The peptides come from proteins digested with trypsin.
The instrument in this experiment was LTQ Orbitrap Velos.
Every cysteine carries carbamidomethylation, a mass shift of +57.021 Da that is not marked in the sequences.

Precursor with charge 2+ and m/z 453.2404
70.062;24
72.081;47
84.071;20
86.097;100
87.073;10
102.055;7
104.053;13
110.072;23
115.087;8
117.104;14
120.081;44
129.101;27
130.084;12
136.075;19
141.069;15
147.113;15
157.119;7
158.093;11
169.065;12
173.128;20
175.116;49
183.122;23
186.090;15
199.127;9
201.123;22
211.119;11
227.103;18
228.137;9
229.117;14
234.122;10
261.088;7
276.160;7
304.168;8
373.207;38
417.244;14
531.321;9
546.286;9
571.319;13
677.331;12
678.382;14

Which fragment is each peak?
147.113 (y1), 276.160 (y2), 373.207 (y3), 186.090 (b2), 129.101 (y1-H2O), 130.084 (y1-NH3), 158.093 (a2), 70.062 (immonium P), 86.097 (immonium L/I), 102.055 (immonium E), 120.081 (immonium F)

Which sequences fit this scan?
ANFSLPEK
P(correct): 99%

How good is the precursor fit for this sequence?
By calculation the m/z is 453.2400, which means an error of +0.9 ppm.

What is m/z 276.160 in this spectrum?
Peak at m/z 276.160, assigned y2: the last 2 residues (EK), charge 1+.

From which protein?
Heterogeneous nuclear ribonucleoprotein U-like protein 2 (Hnrnpul2, Q00PI9), residues 592 to 599.

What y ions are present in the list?
y1, y2 and y3.